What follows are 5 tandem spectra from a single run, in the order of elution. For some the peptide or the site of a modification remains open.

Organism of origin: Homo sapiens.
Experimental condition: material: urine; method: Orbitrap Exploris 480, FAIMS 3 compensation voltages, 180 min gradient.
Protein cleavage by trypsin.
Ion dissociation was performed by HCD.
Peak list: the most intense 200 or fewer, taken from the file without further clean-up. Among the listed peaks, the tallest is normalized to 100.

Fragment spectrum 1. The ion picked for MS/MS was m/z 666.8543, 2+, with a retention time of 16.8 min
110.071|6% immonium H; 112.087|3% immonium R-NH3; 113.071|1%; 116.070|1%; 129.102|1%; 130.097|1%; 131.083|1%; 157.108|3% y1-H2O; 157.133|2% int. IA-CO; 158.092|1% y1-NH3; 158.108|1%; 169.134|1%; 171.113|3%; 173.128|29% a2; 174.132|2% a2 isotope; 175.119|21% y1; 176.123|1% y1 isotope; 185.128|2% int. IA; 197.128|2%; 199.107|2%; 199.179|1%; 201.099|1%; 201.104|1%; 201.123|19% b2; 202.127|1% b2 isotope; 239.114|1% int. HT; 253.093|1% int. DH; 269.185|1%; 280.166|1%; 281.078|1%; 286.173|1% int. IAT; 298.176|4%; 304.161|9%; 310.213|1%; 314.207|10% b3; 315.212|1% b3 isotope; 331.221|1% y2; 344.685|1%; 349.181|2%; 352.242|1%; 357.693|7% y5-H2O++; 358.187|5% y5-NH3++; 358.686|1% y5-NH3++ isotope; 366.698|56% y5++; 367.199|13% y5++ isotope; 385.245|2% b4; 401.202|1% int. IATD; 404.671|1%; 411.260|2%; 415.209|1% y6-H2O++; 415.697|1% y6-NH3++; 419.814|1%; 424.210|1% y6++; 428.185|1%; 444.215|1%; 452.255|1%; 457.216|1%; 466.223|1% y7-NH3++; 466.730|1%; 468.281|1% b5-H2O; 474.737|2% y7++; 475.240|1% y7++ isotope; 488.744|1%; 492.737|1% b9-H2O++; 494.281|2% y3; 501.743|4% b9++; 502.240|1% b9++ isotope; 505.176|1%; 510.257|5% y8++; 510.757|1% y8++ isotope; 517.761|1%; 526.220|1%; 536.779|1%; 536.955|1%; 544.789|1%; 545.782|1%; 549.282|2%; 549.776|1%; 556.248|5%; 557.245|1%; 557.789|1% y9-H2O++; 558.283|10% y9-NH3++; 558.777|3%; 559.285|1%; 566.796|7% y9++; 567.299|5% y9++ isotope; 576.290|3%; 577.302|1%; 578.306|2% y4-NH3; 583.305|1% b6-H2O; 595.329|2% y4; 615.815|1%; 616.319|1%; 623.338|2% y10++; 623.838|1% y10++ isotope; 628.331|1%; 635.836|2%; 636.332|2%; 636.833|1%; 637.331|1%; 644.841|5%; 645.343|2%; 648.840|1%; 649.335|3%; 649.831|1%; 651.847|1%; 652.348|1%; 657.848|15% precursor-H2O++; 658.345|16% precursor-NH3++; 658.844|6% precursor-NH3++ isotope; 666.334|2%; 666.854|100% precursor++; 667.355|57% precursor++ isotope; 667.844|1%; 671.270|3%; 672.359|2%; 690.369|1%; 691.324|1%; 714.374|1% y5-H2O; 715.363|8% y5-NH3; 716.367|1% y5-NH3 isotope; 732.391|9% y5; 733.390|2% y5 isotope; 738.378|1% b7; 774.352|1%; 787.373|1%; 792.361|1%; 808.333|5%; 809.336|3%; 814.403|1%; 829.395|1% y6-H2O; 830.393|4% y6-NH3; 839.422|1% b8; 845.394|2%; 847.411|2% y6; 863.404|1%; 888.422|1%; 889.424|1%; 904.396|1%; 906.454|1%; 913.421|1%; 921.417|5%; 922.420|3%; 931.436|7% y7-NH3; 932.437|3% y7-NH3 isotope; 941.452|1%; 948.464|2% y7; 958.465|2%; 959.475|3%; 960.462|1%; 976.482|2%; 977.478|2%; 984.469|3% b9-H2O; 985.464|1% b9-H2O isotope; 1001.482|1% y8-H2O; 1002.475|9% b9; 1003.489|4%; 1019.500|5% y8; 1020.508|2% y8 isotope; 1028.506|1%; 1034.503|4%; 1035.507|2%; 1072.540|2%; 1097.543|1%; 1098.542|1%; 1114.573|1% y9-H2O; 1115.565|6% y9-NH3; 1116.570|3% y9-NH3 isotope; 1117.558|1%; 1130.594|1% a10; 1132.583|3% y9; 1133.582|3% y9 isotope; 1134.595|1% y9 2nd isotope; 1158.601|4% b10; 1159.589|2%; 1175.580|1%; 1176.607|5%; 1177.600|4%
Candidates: {"SIIATDHTYRR": "secure"}
Monoisotopic mass: 1331.6946 Da; Peptide ends: one end was not made by the enzyme

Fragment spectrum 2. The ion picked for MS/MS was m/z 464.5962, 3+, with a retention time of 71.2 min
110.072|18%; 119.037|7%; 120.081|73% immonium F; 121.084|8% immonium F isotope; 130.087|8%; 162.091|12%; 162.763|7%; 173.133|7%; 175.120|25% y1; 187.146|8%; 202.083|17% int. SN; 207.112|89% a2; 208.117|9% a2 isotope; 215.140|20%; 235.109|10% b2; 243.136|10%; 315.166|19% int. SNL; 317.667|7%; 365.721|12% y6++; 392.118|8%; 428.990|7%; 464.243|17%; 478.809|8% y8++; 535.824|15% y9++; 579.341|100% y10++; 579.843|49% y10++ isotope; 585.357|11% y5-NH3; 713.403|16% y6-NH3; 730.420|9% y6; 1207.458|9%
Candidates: {"SFSNLIQAVTRR": "probable"}
Monoisotopic mass: 1390.7681 Da; Peptide ends: one end was not made by the enzyme

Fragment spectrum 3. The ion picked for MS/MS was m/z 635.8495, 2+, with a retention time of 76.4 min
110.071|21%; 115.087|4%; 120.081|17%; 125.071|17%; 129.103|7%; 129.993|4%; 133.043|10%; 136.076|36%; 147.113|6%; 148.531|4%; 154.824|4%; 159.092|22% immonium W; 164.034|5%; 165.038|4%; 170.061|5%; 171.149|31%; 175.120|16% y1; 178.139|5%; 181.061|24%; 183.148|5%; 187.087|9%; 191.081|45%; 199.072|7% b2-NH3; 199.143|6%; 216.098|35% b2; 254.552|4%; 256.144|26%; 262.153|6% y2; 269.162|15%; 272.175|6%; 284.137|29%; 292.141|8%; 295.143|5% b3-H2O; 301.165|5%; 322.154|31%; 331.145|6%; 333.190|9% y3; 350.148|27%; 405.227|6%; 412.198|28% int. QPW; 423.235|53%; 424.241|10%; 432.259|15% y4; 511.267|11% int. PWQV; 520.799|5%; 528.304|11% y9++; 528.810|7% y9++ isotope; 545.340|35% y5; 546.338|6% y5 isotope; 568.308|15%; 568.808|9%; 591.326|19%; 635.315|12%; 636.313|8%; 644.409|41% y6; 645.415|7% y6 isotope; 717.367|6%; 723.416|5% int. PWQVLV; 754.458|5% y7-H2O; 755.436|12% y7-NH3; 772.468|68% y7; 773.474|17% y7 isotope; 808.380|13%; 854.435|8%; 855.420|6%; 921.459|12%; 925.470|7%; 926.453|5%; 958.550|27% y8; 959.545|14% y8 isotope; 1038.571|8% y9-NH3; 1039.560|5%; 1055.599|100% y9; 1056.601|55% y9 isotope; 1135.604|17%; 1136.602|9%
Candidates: {"SQPWQVLVASR": "secure"}
Monoisotopic mass: 1269.6830 Da; Peptide ends: one end was not made by the enzyme

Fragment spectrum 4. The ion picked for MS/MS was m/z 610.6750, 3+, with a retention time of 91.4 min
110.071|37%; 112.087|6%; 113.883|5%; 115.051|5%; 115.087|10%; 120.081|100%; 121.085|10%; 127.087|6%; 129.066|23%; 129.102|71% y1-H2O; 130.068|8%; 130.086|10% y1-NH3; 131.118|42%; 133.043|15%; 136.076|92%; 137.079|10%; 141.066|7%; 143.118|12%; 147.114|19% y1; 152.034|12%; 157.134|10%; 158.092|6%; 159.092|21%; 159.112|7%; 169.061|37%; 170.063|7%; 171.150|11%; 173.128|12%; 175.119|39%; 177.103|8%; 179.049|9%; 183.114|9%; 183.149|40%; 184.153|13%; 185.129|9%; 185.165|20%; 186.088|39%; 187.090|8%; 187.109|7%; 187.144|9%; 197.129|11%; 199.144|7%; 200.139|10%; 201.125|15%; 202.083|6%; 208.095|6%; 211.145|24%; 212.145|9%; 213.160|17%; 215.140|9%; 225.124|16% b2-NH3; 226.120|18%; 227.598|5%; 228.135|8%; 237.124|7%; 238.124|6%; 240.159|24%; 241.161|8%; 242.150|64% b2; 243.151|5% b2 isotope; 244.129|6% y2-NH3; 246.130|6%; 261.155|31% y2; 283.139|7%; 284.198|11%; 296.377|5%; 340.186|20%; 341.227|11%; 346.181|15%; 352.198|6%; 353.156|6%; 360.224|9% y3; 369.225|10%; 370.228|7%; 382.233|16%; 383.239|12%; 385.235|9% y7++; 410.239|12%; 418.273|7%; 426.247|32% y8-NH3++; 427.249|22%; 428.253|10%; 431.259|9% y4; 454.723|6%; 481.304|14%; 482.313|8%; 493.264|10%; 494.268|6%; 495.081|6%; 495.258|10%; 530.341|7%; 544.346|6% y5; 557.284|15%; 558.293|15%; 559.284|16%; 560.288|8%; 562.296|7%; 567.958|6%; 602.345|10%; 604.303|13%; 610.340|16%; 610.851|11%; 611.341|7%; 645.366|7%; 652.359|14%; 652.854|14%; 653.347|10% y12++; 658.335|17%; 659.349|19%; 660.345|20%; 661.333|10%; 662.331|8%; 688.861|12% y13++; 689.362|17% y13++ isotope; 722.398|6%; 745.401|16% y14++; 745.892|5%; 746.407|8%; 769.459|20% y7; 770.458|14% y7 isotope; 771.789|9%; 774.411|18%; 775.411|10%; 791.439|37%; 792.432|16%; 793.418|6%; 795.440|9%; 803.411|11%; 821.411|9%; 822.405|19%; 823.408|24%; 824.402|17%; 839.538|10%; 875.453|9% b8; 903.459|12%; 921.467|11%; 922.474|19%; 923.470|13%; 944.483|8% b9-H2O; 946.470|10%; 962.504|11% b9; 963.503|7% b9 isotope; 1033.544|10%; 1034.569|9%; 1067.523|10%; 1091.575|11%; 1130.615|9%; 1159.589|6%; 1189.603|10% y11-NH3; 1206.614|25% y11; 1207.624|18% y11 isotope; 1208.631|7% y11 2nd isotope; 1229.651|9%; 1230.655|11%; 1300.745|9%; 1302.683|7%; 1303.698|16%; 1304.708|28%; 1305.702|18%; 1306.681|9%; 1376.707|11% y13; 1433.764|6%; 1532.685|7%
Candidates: {"IQVLAVDNSVPQIAVNK + a sodium ion in place of a proton (+21.982 Da) (site open)": "probable"}

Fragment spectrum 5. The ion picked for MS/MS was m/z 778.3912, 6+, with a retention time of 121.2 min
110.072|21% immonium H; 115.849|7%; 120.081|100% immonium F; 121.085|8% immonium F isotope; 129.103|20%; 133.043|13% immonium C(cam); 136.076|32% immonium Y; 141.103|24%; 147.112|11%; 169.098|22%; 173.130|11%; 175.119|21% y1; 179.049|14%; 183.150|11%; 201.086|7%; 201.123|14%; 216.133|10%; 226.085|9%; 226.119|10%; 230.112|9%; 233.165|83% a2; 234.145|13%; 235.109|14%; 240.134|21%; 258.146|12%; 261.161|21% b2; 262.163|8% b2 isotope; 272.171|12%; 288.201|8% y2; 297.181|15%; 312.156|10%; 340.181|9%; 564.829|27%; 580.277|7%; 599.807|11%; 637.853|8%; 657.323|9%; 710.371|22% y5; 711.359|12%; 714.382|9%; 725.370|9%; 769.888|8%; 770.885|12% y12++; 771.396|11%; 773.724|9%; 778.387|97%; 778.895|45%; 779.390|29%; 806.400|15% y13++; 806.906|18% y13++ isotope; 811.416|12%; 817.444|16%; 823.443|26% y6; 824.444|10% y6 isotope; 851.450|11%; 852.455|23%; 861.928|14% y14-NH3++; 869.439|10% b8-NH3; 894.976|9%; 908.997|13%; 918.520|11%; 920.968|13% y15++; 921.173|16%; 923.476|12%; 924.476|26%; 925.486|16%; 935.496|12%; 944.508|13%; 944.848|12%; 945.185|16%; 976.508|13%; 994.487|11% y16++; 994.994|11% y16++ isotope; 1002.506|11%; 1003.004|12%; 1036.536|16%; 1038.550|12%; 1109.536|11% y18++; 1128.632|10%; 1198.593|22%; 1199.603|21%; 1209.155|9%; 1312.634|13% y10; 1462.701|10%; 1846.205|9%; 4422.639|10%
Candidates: {"FIVTEAPQHGYLLNLDKGNHSITQ[Deamidated]FTQADIDDMKIC[Carbamidomethyl]YVLR": "uncertain", "FIVTEAPQHGYLLN[Deamidated]LDKGNHSITQFTQADIDDMKIC[Carbamidomethyl]YVLR": "outside chance", "FIVTEAPQHGYLLNLDKGN[Deamidated]HSITQFTQADIDDMKIC[Carbamidomethyl]YVLR": "outside chance", "FIVTEAPQ[Deamidated]HGYLLNLDKGNHSITQFTQADIDDMKIC[Carbamidomethyl]YVLR": "outside chance"}